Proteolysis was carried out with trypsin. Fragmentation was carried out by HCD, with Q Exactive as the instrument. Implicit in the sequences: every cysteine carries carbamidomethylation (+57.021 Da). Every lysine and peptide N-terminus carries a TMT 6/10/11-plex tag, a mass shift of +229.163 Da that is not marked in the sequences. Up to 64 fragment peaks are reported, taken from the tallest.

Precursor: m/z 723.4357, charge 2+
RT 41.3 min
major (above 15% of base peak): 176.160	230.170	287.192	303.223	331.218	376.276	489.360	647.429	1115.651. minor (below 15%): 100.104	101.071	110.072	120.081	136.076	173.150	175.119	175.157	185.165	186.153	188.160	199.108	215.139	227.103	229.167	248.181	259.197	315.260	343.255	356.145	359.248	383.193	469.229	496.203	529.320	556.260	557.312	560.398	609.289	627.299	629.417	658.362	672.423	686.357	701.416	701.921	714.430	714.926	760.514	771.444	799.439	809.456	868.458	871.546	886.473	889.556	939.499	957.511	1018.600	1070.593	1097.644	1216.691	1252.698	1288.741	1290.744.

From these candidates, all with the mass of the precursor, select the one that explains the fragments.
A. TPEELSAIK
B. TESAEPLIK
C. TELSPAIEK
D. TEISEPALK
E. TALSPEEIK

Pick A, TPEELSAIK. Matched b and y fragment ions: 15 for A, 6 for B, 4 for C, 8 for D and 6 for E.

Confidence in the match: 99%
Peaks accounted for: 376.28 y1 | 489.36 y2 | 560.40 y3 | 647.43 y4 | 760.51 y5 | 889.56 y6 | 1018.60 y7 | 1115.65 y8 | 331.22 b1 | 557.31 b3 | 686.36 b4 | 799.44 b5 | 886.47 b6 | 957.51 b7 | 1070.59 b8 | 359.25 y1-NH3 | 629.42 y4-H2O | 871.55 y6-H2O | 1097.64 y8-H2O | 868.46 b6-H2O | 939.50 b7-H2O | 303.22 a1 | 529.32 a3 | 658.36 a4 | 771.44 a5 | 714.43 parent-H2O++ | 714.93 parent-NH3++ | 199.11 PE-CO internal | 227.10 PE internal | 356.15 PEE internal | 469.23 PEEL internal | 556.26 PEELS internal | 627.30 PEELSA internal | 230.17 intact tag